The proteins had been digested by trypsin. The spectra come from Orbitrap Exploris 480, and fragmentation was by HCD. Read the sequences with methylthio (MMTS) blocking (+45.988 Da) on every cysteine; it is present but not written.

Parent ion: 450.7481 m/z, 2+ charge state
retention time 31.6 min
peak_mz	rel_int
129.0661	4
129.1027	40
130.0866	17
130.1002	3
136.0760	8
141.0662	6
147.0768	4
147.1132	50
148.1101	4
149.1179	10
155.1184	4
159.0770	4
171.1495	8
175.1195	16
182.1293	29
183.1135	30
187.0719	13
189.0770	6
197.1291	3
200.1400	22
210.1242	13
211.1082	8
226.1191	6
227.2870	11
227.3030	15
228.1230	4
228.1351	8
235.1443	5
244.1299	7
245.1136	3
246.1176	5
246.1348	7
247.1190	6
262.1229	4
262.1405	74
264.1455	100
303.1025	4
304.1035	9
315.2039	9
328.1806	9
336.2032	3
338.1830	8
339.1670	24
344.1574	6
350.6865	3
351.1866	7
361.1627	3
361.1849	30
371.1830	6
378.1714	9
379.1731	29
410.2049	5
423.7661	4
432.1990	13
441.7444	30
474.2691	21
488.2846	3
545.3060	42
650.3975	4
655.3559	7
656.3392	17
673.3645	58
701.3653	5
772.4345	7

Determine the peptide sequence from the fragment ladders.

With a charge of 2+, the precursor at m/z 450.7481 amounts to 899.482 Da as a neutral molecule.

y series, reading in from the C-terminus, initial value water plus a proton (19.018):
y1 175.1195: +156.1017 = R
y ion 361.1849: +186.0654 = a mass that would fit W, or A + D, or E + G
y ion 474.2691: +113.0842 = L/I
y ion 545.3060: +71.0369 = A
y ion 673.3645: +128.0585 = Q
y ion 772.4345: +99.0700 = V
From: last y ion; to: whole peptide (MH+); difference: 128.05 = Q

Partial sequence: QVQAL[gap 186.0654]R. L stands for leucine or isoleucine, which have the same mass.

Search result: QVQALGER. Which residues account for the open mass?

The gap of 186.0654 is GE, calculated 186.064.
Whole peptide: calculated 899.482 Da, measured 899.482.

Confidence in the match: 99%
Matched peaks: 175.1195 = y1, 361.1849 = y3, 474.2691 = y4, 545.3060 = y5, 673.3645 = y6, 772.4345 = y7, 228.1351 = b2, 344.1574 = y3-NH3, 655.3559 = y6-H2O, 656.3392 = y6-NH3, 328.1806 = y6-H2O++, 210.1242 = b2-H2O, 211.1082 = b2-NH3, 338.1830 = b3-H2O, 339.1670 = b3-NH3, 410.2049 = b4-NH3, 200.1400 = a2, 441.7444 = parent-H2O++, 159.0770 = internal GE-CO, 187.0719 = internal GE